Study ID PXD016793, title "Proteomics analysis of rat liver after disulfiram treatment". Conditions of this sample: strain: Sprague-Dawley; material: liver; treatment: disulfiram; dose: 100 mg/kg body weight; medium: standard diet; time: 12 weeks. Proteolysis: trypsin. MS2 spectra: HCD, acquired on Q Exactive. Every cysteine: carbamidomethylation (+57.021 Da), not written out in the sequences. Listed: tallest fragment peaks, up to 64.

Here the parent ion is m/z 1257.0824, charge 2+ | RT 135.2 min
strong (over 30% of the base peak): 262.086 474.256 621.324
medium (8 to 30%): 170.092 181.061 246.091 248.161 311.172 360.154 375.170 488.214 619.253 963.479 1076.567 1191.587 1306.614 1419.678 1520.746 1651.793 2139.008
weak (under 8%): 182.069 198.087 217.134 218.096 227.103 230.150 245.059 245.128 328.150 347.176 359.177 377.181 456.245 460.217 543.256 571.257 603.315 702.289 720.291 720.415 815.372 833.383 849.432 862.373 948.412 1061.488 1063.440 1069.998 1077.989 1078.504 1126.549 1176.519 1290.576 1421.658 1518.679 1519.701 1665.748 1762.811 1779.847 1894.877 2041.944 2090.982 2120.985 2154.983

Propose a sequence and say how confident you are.
NM[Oxidation]IPFDQMTIDDLNEVFPETK
Posterior probability: 99%

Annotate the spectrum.
- 198.087: b2-CH4SO
- 217.134: internal PF-CO
- 227.103: internal PE
- 230.150: y2-H2O
- 245.059: b2-NH3
- 245.128: internal PF
- 248.161: y2
- 262.086: b2
- 311.172: b3-CH4SO
- 328.150: internal PET
- 347.176: a3
- 360.154: internal PFD
- 375.170: b3
- 456.245: y4-H2O
- 474.256: y4
- 488.214: internal PFDQ
- 603.315: y5-H2O
- 619.253: internal PFDQM
- 621.324: y5
- 849.432: y7
- 862.373: b7
- 963.479: y8
- 1061.488: y18-NH3^2
- 1069.998: y18^2
- 1076.567: y9
- 1126.549: y19^2
- 1191.587: y10
- 1306.614: y11
- 1520.746: y13
- 1651.793: y14
- 1762.811: y15-NH3
- 1779.847: y15
- 1894.877: y16
- 2041.944: y17
- 2120.985: y18-H2O
- 2139.008: y18

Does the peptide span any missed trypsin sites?
The peptide contains none.